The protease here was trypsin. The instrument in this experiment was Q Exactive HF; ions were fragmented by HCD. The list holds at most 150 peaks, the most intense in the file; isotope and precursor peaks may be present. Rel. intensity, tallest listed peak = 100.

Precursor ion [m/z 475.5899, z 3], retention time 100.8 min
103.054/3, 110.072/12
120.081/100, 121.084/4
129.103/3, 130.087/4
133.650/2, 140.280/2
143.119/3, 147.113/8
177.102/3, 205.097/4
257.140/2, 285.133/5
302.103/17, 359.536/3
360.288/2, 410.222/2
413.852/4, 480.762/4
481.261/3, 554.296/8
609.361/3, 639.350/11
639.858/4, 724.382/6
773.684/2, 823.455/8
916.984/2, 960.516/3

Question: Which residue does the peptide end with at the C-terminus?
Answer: That is lysine (K).

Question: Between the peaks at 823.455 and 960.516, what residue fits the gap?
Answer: Gap 137.061: histidine (H), residue mass 137.059.

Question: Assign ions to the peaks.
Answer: 147.113 (y1 +K), 609.361 (y5), 724.382 (y6 +D), 823.455 (y7 +V), 960.516 (y8 +H), 480.762 (y8^2), 554.296 (y9^2 +F), 639.350 (y11^2 +GL), 205.097 (b2 +FG), 129.103 (y1-H2O), 130.087 (y1-NH3), 177.102 (a2), 257.140 (internal FH-CO), 285.133 (internal FH), 110.072 (Imm-H), 120.081 (Imm-F), 121.084 (Imm-F 13C), 481.261 (y8^2 13C)

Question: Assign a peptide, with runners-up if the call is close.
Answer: FGLFHVDFTTLK
Confidence: 99%